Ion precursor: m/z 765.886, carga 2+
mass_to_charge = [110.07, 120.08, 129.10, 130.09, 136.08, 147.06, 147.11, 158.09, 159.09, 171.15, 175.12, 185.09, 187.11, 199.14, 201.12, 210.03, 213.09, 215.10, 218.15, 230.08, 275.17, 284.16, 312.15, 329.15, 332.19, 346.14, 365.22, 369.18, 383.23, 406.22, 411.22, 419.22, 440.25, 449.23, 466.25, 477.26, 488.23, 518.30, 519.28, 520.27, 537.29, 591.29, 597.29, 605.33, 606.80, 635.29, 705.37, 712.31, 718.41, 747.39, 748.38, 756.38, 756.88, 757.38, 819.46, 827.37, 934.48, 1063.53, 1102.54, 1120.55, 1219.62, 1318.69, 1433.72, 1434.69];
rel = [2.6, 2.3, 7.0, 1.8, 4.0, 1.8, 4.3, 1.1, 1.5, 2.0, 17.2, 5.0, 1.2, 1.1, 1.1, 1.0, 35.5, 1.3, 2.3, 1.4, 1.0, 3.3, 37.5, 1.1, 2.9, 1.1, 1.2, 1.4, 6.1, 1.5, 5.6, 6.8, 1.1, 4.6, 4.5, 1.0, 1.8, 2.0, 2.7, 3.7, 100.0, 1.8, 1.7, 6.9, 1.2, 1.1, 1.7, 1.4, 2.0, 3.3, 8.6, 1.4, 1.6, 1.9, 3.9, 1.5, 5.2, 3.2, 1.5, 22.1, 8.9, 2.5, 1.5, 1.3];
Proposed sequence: PDVVGEDTISVSGGAK
Assignment confidence: 0.99
Intensity explained: 52% | Backbone bonds with an ion: 15 of 15 | Protein: Manganese stabilising protein (PsbO, D8LG03) | Termini: one end was not made by the enzyme | Stretches of unproven order: none
Fragment assignments: 129.10 y1-H2O, 130.09 y1-NH3, 147.11 y1, 171.15 int(VV-CO), 185.09 a2, 187.11 int(SV), 199.14 int(VV), 201.12 y2-NH3, 213.09 b2, 215.10 int(DV), 218.15 y2, 275.17 y3, 284.16 a3, 312.15 b3, 332.19 y4, 383.23 a4, 411.22 b4, 419.22 y5, 518.30 y6, 597.29 b6, 605.33 y7, 712.31 b7, 718.41 y8, 756.88 precursor-H2O++, 757.38 precursor-NH3++, 819.46 y9, 934.48 y10, 1063.53 y11, 1102.54 y12-H2O, 1120.55 y12, 1219.62 y13, 1318.69 y14, 1433.72 y15

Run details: Sample from Ectocarpus siliculosus. Recorded for this sample: strain: Ec32; material: histones from isolated nuclei; extract: acid-extracted histones, SDS-PAGE gel band, protease digest. Proteins were proteolysed with trypsin. Data were collected with HCD fragmentation on Q Exactive HF-X.